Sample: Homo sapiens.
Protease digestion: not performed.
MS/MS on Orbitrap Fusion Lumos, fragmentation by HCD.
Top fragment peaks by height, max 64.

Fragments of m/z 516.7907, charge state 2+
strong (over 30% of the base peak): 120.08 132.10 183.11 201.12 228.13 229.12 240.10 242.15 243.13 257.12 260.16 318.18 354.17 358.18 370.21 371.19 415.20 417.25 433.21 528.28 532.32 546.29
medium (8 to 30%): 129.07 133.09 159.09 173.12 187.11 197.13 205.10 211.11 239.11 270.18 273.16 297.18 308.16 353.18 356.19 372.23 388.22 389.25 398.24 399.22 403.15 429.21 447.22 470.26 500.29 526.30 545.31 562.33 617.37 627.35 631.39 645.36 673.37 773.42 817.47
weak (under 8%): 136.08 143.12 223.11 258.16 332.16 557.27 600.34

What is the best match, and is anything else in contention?
1. EVFGLVQQL, 99%

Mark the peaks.
201.12 -> a2, 243.13 -> y2-NH3, 415.20 -> b4-H2O, 546.29 -> b5, 120.08 -> F immonium, 242.15 -> y2-H2O, 132.10 -> y1, 260.16 -> y2, 528.28 -> b5-H2O, 229.12 -> b2, 371.19 -> y3-NH3, 318.18 -> int FGL, 358.18 -> b3-H2O, 228.13 -> int VQ, 370.21 -> y3-H2O, 417.25 -> int VFGL, 257.12 -> int QQ, 433.21 -> b4, 645.36 -> b6, 211.11 -> b2-H2O, 388.22 -> y3, 356.19 -> int VQQ, 470.26 -> y4-NH3, 627.35 -> b6-H2O, 398.24 -> int GLVQ, 617.37 -> a6, 270.18 -> int GLV, 773.42 -> b7, 205.10 -> int FG

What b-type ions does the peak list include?
b2, b4, b5, b6 and b7.